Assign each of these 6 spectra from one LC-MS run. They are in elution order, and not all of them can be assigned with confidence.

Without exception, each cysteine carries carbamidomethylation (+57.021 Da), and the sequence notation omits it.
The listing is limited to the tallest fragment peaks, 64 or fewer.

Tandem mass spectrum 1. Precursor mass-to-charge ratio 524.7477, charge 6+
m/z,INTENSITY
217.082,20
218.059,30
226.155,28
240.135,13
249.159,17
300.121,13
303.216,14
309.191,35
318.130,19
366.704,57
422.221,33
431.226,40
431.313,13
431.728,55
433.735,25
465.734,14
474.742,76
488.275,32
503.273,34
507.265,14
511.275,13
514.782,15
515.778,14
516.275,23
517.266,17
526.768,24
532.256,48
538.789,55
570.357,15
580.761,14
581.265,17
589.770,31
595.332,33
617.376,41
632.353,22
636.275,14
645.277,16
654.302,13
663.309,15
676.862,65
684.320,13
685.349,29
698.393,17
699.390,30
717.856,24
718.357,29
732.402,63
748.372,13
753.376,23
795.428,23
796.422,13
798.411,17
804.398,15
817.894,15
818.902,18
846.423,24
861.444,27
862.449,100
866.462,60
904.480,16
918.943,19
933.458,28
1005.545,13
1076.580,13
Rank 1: TTDVSTPKPAVIHECAEEDDSEN[+0.9840]GEKKR
Posterior probability: 0.90
Precursor error: +2.1 ppm | Share of listed intensity explained: 35% | Bond coverage: 11 of 27 | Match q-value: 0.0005 | Protein: Ankyrin-2 (ANK2, Q01484) | Protein positions: 2554-2581
Marked peaks: y8(2+) (474.742) | y6 (732.402) | y6(2+) (366.704) | y9(2+) (532.256) | y5 (617.376) | y7(2+) (431.226) | y5(2+) (309.191) | y7-18(2+) (422.221) | y10(2+) (589.770) | y7 (861.444) | b3 (318.130) | b17(2+) (918.943) | b15(2+) (818.902) | y10-18(2+)+i (581.265) | y10-18(2+) (580.761) | y8-18(2+) (465.734) | y2 (303.216) | y3 (431.313) | b7-18 (684.320) | b3-18 (300.121)

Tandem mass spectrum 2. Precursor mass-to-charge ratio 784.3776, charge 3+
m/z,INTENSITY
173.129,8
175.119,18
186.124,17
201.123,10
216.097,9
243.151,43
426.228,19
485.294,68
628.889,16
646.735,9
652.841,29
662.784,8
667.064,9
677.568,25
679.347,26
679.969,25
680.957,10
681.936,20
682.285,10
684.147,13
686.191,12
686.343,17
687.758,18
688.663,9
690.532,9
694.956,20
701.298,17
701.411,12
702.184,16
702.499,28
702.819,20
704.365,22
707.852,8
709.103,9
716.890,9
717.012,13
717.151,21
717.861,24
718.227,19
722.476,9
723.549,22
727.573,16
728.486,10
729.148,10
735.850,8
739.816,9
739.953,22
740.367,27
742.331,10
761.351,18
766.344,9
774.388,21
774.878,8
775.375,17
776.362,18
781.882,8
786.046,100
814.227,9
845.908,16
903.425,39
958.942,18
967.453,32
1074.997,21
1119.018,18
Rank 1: LSSQQDQEEPEVQGPPDPGRR as its M+2 isotope
Posterior probability: 0.90
Share of listed intensity explained: 28% | Bond coverage: 9 of 20 | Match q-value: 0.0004 | Protein: Capping protein, Arp2/3 and myosin-I linker protein 3 (CARMIL3, Q8ND23) | Protein positions: 1315-1335
Marked peaks: y4 (485.294) | y4(2+) (243.151) | y16(2+) (903.425) | y17(2+) (967.453) | y12(2+) (652.841) | y19(2+) (1074.997) | y8(2+) (426.228) | y1 (175.119) | y17-17(2+) (958.942) | y15(2+) (845.908) | b2 (201.123) | a2 (173.129) | y14(2+) (781.882)

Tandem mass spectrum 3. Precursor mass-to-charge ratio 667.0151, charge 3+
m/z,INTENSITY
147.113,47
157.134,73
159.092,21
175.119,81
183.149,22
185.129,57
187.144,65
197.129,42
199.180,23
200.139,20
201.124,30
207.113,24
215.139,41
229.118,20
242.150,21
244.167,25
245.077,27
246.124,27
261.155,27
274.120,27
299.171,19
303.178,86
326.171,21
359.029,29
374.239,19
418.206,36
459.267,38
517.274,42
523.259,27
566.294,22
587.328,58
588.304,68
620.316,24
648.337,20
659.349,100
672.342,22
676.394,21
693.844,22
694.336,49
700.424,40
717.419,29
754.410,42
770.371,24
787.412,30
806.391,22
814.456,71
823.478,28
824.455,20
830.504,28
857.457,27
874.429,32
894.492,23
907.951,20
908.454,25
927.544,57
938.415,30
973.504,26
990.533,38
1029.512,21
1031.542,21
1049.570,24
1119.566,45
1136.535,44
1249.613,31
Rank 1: LAS[+27.9949]TLVHLGEYQAAVDGAR
Posterior probability: 0.65
Next best: LAST[+27.9949]LVHLGEYQAAVDGAR (confidence 0.20); another sequence or form (confidence 0.15)
Marked peaks (first sequence): y7 (659.349) | y3 (303.178) | y1 (175.119) | a2 (157.134) | b2 (185.129) | y11 (1136.535) | y5 (517.274) | y4 (418.206) | y12 (1249.613) | y8 (787.412) | y17(2+)+i (908.454) | b10 (1049.570) | y13(2+) (693.844) | int. AAV (242.150) | y17(2+) (907.951)

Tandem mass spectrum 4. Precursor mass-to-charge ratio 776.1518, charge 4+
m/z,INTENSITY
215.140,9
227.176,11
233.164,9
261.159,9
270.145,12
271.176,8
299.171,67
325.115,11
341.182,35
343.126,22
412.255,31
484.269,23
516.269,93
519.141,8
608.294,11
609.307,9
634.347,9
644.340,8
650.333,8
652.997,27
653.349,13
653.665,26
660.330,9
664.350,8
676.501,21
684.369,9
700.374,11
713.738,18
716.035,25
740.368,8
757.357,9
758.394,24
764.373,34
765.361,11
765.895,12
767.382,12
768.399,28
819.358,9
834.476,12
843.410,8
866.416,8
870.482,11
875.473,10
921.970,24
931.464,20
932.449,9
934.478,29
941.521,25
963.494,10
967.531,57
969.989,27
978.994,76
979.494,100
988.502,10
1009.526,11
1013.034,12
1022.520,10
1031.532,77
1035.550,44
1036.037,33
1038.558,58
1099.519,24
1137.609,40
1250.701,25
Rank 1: [+43.0058]-HLDRVDSILLTHIGDDNLPGINSM[+15.9949]LQR
Posterior probability: 0.30
Next best: another sequence or form (confidence 0.70)
Marked peaks: b8 (979.494) | y9(2+) (516.269) | y9 (1031.532) | y9-64 (967.531) | y6 (764.373) | b18(2+) (1036.037) | y8 (934.478) | y9-64(2+) (484.269) | y8-64 (870.482) | y6-64 (700.374) | b5 (664.350) | b7 (866.416) | y5 (650.333)

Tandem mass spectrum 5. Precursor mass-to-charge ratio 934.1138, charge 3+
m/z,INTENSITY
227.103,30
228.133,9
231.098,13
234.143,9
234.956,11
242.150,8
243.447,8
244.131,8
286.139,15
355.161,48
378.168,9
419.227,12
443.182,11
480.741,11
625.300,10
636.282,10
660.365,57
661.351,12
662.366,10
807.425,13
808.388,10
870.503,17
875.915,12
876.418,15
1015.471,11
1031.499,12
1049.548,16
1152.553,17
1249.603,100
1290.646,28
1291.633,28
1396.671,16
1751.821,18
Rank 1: QICSFLQTAPEQFPSEEFPISESK as its M+1 isotope
Posterior probability: 0.90
Share of listed intensity explained: 60% | Bond coverage: 9 of 23 | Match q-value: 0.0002 | Protein: Probable E3 ubiquitin-protein ligase HECTD4 (HECTD4, Q9Y4D8) | Protein positions: 2557-2580
Marked peaks: y11 (1249.603) | y6 (660.365) | int. PEQ (355.161) | int. PE (227.103) | y10 (1152.553) | y12 (1396.671) | y15(2+)+i (876.418) | y7 (807.425) | b9-18 (1031.499) | y15(2+) (875.915) | int. PSEE (443.182) | y11(2+) (625.300) | b5 (636.282) | y2 (234.143) | b2 (242.150)

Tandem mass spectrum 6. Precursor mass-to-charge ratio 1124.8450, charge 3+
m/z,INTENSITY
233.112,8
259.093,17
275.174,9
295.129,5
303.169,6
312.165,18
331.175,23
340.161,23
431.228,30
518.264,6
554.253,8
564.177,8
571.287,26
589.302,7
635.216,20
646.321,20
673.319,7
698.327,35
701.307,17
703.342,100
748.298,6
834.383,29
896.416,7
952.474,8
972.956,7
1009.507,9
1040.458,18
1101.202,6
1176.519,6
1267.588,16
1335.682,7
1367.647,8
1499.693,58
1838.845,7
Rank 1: [+26.0157]-LYQSAGGMPGGMPGGFPGGGAPPSGGASSGPTIEEVD
Posterior probability: 0.40
Next best: another sequence or form (confidence 0.60)
Marked peaks: b7 (703.342) | y16 (1499.693) | b3 (431.228) | b8 (834.383) | b5-18 (571.287) | int. PGGGA (340.161) | b6 (646.321) | int. EE (259.093) | a2 (275.174) | y2 (233.112) | y21 (1838.845) | b5 (589.302) | b4 (518.264) | b12 (1176.519) | b2 (303.169)

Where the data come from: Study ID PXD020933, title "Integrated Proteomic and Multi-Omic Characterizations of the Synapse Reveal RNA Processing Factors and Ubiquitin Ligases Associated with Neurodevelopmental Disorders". The study covers Homo sapiens and Mus musculus. Experimental condition: strain: hiPSC-derived induced neurons; material: induced neurons; time: 3 weeks; extract: postsynaptic density fraction. Enzymatic digestion was performed using trypsin. Fragmentation: HCD; instrument: Q Exactive.